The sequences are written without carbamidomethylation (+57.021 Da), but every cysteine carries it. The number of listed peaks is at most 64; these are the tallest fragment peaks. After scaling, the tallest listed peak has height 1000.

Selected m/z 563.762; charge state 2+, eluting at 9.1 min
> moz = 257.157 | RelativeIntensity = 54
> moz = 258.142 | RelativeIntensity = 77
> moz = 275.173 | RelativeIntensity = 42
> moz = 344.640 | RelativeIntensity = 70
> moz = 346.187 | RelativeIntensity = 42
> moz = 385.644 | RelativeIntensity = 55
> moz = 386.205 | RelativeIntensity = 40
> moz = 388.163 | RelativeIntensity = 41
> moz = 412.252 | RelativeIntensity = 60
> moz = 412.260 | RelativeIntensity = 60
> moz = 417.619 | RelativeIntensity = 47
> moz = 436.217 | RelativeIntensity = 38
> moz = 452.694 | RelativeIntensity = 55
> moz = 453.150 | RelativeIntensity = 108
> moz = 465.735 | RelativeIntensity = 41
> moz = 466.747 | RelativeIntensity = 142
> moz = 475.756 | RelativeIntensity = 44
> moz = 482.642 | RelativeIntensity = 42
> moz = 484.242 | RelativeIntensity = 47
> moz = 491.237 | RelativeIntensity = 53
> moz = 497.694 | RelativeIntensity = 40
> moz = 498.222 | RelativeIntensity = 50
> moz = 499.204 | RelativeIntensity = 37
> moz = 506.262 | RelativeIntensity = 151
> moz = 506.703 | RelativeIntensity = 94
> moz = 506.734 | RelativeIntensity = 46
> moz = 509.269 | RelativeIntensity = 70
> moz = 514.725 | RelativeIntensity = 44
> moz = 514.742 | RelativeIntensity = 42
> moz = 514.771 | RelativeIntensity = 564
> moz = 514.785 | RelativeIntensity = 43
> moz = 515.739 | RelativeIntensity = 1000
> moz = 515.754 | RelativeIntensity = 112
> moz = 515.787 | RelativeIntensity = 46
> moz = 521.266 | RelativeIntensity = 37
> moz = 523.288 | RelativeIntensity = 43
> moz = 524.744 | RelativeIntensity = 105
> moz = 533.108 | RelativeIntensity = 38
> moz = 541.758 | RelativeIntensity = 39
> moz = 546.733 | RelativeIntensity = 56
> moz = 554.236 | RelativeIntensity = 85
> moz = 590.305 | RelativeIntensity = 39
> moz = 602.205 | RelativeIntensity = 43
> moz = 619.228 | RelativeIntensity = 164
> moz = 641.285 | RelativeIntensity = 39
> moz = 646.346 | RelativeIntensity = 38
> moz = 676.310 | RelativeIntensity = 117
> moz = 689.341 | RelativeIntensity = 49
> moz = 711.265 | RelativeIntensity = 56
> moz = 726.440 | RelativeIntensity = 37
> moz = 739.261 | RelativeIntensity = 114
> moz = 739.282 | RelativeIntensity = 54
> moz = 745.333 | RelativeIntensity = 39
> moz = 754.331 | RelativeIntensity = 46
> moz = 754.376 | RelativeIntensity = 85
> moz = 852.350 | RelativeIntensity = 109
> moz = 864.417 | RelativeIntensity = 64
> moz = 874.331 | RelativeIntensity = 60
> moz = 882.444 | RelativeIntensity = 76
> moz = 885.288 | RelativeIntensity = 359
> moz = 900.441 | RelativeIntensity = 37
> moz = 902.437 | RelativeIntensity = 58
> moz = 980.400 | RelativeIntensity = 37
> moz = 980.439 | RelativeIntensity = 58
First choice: KGQS[Phospho]EEIQK
Reliability: near certain, 99%
Mods: phosphorylation on S4 | Share of listed intensity explained: 21% | Bonds covered: 4 of 8 | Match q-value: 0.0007 | Protein: Large ribosomal subunit protein eL24 (RPL24, P83731) | Measured neutral mass: 1125.509 Da | Residues whose order the peaks leave open: K1-S4
Fragment annotation: 275.173 -> y2, 646.346 -> y5, 739.261 -> b6, 852.350 -> b7, 980.400 -> b8, 258.142 -> y2-NH3, 900.441 -> y8-H3PO4, 641.285 -> b6-H3PO4, 754.376 -> b7-H3PO4, 882.444 -> b8-H3PO4, 514.771 -> parent-H3PO4++

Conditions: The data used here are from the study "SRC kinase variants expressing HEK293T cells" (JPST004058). In terms of species, the sample is from Homo sapiens. Experimental condition: strain: HEK293T; material: cell lysate; extract: TiO2 phosphopeptide enrichment. The protease used was trypsin.